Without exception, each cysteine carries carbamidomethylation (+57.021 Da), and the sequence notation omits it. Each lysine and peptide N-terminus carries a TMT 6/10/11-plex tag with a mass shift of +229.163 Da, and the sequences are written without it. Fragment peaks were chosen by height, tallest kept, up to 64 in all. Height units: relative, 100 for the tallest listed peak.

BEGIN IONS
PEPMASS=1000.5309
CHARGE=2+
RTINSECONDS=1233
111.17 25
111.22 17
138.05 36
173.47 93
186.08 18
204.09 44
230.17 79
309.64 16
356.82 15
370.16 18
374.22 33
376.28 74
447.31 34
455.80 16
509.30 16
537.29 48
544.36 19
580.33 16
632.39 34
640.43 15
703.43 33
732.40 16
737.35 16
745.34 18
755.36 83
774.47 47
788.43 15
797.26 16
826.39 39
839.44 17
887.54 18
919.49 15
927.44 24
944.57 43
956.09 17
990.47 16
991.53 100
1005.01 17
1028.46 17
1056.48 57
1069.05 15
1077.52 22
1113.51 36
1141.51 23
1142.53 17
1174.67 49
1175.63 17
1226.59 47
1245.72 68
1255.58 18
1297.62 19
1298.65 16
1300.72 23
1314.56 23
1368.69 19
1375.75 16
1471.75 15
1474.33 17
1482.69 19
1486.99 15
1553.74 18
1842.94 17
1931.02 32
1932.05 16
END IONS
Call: GSYW[+31.9898]ATEGLAANAAK
Reliability: highly likely
Other candidates: none
Modifications: dioxidation on W4 | Formula: C83[13C]8H140N20[15N]2O28 | Mass error: +2.8 ppm | Bonds covered: 13 of 14 | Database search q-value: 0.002 | Protein match: Hydroxyproline-rich cell wall protein (CHLRE_16g693500v5, A0A2K3CSG2) | Position in protein: 79-93 | Taxon: Chlamydomonas reinhardtii | Measured neutral mass: 1999.047 Da
Matched peaks:
* 230.17 = whole tag
* 374.22 = b2
* 376.28 = y1
* 447.31 = y2
* 509.30 = a3
* 537.29 = b3
* 632.39 = y4
* 703.43 = y5
* 732.40 = y12++
* 737.35 = b4-H2O
* 755.36 = b4
* 774.47 = y6
* 826.39 = b5
* 887.54 = y7
* 927.44 = b6
* 944.57 = y8
* 991.53 = p-H2O++
* 1056.48 = b7
* 1113.51 = b8
* 1174.67 = y10
* 1226.59 = b9
* 1245.72 = y11
* 1297.62 = b10
* 1368.69 = b11
* 1482.69 = b12
* 1553.74 = b13

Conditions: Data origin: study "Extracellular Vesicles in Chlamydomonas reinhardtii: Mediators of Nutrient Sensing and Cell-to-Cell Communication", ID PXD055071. Species: Chlamydomonas reinhardtii. Cells grown in TAP or nitrogen-free TAP under continuous light at 25 °C; extracellular vesicles isolated from culture medium and proteins analysed by LC-MS/MS on an Orbitrap Fusion. Sample details: material: extracellular vesicles from culture medium. Proteins were cut into peptides with trypsin. Mass spectrometer Orbitrap Fusion, fragmentation HCD.